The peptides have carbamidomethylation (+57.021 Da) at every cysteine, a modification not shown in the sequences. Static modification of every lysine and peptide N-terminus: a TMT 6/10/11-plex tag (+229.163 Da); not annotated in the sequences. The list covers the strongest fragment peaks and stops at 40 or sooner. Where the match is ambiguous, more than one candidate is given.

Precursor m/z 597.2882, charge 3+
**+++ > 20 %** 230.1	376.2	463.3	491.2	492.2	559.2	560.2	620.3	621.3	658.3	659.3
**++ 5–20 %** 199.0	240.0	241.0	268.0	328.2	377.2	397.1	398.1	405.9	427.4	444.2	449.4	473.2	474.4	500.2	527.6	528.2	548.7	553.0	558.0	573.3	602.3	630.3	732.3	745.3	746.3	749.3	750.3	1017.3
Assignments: y(1) +K at 376.2 | y(2) +D at 491.2 | y(3) +E at 620.3 | y(4) +E at 749.3 | b(2) +TL at 444.2 | b(3) +D at 559.2 | b(4) +V at 658.3 | b(5) +S at 745.3 | y(2)-H2O at 473.2 | y(3)-H2O at 602.3 | y(4)-NH3 at 732.3 | a(4) at 630.3 | y(1) isotope at 377.2 | y(2) isotope at 492.2
Peptide matches: {"TLDVST(+79.97)DEEDK": 0.65, "TLDVS(+79.97)TDEEDK": 0.35}
Protein match: Intron Large complex component GCFC2 (GCFC2, P16383); Residues: 92-102; Observed mass: 1788.843 Da

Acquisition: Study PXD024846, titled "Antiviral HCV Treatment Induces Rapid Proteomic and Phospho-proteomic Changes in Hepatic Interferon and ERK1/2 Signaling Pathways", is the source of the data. The sample material stems from Homo sapiens. The sample: material: liver biopsy; clinical group: chronic hepatitis C virus infection; treatment: before and after direct-acting antiviral therapy mixed in TMT plex. Tandem mass spectra were obtained on Orbitrap Fusion. Expect fragment mass errors of up to 0.5 m/z.